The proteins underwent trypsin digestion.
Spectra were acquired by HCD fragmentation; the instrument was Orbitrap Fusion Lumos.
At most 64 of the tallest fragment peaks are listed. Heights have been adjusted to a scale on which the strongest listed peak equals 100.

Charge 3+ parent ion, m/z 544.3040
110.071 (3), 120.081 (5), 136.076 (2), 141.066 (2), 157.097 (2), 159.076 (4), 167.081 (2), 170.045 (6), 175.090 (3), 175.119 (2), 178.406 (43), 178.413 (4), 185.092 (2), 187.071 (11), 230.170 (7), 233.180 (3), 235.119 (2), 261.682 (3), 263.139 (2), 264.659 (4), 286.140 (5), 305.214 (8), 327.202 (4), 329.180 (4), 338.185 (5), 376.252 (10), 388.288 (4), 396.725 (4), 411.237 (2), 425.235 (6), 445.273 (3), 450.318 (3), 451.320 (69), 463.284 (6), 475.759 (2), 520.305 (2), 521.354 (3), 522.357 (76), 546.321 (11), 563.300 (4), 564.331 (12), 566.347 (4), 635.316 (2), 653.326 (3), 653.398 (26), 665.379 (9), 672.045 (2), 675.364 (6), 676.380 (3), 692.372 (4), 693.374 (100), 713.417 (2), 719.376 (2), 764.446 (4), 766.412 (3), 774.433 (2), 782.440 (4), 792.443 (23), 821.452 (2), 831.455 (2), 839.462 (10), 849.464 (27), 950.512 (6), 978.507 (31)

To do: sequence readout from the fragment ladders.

The 3+ precursor at m/z 544.3040 corresponds to a neutral mass of 1629.890 Da.

y series, C-terminal residue first, counted from water plus a proton (19.018):
y1 451.320: +432.302 = K(+304.21)
y2 522.357: +71.037 = A
y3 653.398: +131.041 = M
y4 782.440: +129.042 = E
y5 839.462: +57.022 = G
Subtract the last y ion from the whole peptide (MH+): 791.44 = a gap of unknown composition

Start at 1.007 (a proton) and follow the b series from the N-terminus:
b1 376.252: +375.245 = A with the terminal +304.21
b2 463.284: +87.032 = S
b3 564.331: +101.047 = T
b4 693.374: +129.043 = E
b5 792.443: +99.069 = V
b6 849.464: +57.021 = G
b7 978.507: +129.043 = E
MH+ minus water minus the last b ion: 634.38 = a gap of unknown composition

The matching peptide is [TMTpro]-ASTEVGEMAK[TMTpro]; 1629.889 Da is its calculated mass.

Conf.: confident
Assignments:
- 451.320: y_1
- 522.357: y_2
- 261.682: y_2++
- 653.398: y_3
- 327.202: y_3++
- 782.440: y_4
- 839.462: y_5
- 376.252: b_1
- 463.284: b_2
- 564.331: b_3
- 693.374: b_4
- 792.443: b_5
- 849.464: b_6
- 978.507: b_7
- 821.452: y_5-H2O
- 445.273: b_2-H2O
- 546.321: b_3-H2O
- 675.364: b_4-H2O
- 774.433: b_5-H2O
- 831.455: b_6-H2O
- 665.379: a_4
- 764.446: a_5
- 950.512: a_7
- 157.097: int(VG)
- 159.076: int(GE-CO)
- 187.071: int(GE)
- 286.140: int(EVG)
- 305.214: tag ion